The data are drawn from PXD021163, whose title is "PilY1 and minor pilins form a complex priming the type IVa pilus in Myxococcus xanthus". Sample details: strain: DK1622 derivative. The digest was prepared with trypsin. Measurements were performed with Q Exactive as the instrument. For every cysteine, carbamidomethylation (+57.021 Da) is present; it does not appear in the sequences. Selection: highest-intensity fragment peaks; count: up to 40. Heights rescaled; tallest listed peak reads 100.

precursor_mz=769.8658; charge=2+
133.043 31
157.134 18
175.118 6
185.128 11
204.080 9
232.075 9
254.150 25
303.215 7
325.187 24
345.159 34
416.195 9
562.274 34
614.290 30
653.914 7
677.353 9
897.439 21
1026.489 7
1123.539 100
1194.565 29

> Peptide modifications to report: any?
The answer is no.

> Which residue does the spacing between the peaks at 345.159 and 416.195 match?
The two peaks differ by 71.036; this matches alanine (A), residue mass 71.037.

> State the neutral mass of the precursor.
Using (m/z − 1.00728) × 2, the mass is 1537.717 Da.

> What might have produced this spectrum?
ALCAPEGYASSEKR
Conf.: 0.99

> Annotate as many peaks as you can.
y1 at 175.118 | y2 at 303.215 | y6 at 677.353 | y8 at 897.439 | y9 at 1026.489 | y10 at 1123.539 | y10 2+ at 562.274 | y11 at 1194.565 | b2 at 185.128 | b3 at 345.159 | b4 at 416.195 | a2 at 157.134 | internal CA-CO at 204.080 | internal CA at 232.075 | immonium C(cam) at 133.043

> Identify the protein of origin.
Lipoprotein (MXAN_4425, Q1D427), residues 95 to 108.

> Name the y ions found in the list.
y1, y2, y6, y8, y9, y10 and y11.